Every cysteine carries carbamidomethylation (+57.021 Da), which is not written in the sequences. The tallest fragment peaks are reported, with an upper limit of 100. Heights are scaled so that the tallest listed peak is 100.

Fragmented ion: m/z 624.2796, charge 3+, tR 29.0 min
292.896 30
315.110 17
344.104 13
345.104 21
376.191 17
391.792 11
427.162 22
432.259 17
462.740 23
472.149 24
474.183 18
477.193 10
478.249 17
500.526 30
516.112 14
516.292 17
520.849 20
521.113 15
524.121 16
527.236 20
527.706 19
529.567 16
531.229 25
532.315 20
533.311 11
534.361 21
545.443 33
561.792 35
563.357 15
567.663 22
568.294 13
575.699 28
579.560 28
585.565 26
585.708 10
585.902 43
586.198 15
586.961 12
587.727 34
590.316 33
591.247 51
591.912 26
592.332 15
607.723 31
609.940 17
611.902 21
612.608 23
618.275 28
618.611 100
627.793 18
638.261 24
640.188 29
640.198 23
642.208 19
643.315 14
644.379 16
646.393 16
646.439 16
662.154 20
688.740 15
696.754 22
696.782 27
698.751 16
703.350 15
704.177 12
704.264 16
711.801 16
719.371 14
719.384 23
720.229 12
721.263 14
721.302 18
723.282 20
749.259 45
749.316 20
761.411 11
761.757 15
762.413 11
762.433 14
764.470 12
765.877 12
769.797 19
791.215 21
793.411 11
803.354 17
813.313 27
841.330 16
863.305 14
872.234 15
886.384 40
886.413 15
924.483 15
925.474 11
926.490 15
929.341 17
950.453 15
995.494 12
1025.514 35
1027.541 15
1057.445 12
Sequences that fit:
- VY[+79.9663]ENYPTYDLTERK (80%)
- VYENY[+79.9663]PTYDLTERK (20%)
From protein: Protein DEK (DEK, P35659)
Protein's organism: Homo sapiens
Precursor neutral mass: 1869.817 Da
Matched peaks, taking the likeliest candidate: {"432.259": "y3", "533.311": "y4", "646.393": "y5", "761.411": "y6", "924.483": "y7", "462.740": "y7++", "1025.514": "y8", "561.792": "y9++", "643.315": "y10++", "886.384": "y13++", "472.149": "b3", "586.198": "b4", "749.259": "b5", "929.341": "b7-H2O", "315.110": "a2", "721.263": "a5", "618.275": "p-H2O+++", "618.611": "p-NH3+++"}

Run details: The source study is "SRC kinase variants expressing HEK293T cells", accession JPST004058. Sample source (organism): Homo sapiens. The sample: strain: HEK293T; material: cell lysate; extract: TiO2 phosphopeptide enrichment. Cleaved with trypsin.